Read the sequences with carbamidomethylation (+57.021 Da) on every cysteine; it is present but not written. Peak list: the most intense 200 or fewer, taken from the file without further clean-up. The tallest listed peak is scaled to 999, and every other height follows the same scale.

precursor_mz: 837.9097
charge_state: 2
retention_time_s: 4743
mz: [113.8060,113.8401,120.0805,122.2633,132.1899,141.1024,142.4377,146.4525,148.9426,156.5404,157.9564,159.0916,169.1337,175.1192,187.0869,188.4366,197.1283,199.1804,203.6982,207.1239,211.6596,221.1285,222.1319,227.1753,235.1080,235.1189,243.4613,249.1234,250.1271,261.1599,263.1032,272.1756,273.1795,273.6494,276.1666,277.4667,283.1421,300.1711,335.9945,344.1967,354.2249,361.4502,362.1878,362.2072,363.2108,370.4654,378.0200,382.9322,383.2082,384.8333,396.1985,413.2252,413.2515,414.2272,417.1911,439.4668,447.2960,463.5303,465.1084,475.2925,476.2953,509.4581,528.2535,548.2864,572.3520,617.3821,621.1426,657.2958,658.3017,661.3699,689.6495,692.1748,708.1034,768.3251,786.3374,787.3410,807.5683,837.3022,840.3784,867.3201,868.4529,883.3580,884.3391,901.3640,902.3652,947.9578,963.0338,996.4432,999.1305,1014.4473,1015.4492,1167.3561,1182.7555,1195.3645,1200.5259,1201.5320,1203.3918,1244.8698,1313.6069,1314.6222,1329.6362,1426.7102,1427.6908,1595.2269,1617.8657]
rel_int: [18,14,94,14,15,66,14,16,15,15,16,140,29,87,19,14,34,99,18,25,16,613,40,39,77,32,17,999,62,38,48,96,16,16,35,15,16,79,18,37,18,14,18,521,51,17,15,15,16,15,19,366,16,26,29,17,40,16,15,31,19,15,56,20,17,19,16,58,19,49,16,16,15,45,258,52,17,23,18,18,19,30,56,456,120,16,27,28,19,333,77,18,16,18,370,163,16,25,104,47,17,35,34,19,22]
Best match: TFLIWIN[Deamidated]EEDHTR 0.99
Calculated monoisotopic mass: 1673.8049 Da; Error: -0.1 ppm; Intensity explained: 81%; Bond coverage: 11 of 12; Taxon: Homo sapiens; Precursor neutral mass: 1673.805 Da; Residues whose order the peaks leave open: T1-F2
Ions assigned: 249.1234 (b(2)), 221.1285 (a(2)), 362.2072 (b(3)), 901.3640 (y(7)), 1200.5259 (y(9)), 413.2252 (y(3)), 1014.4473 (y(8)), 786.3374 (y(6)), 1201.5320 (y(9) isotope), 159.0916 (Imm-W), 902.3652 (y(7) isotope), 1313.6069 (y(10)), 199.1804 (int LI-CO), 272.1756 (int IW-CO), 120.0805 (Imm-F), 175.1192 (y(1)), 300.1711 (int IW), 1015.4492 (y(8) isotope), 250.1271 (b(2) isotope), 657.2958 (y(5)), 884.3391 (y(7)-NH3), 528.2535 (y(4)), 787.3410 (y(6) isotope), 363.2108 (b(3) isotope), 661.3699 (b(5)), 768.3251 (y(6)-H2O), 447.2960 (a(4)), 222.1319 (a(2) isotope), 227.1753 (int LI), 261.1599 (int FL), 344.1967 (b(3)-H2O), 276.1666 (y(2)), 475.2925 (b(4)), 883.3580 (y(7)-H2O), 996.4432 (y(8)-H2O), 414.2272 (y(3) isotope), 396.1985 (y(3)-NH3), 476.2953 (b(4) isotope), 658.3017 (y(5) isotope), 413.2515 (int LIW), 273.1795 (int IW-CO isotope)

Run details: Derived from Homo sapiens. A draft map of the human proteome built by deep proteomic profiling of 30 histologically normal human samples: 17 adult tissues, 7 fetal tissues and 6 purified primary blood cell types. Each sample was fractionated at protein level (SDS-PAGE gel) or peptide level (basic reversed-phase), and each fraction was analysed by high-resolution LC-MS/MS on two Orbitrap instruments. Recorded for this sample: clinical group: histologically normal; time: adult; material: heart; extract: basic reversed-phase peptide fractionation; method: basic reversed-phase fractionation, LTQ Orbitrap Elite; fraction: 19. The sample was digested using trypsin. Fragment ions were generated by HCD.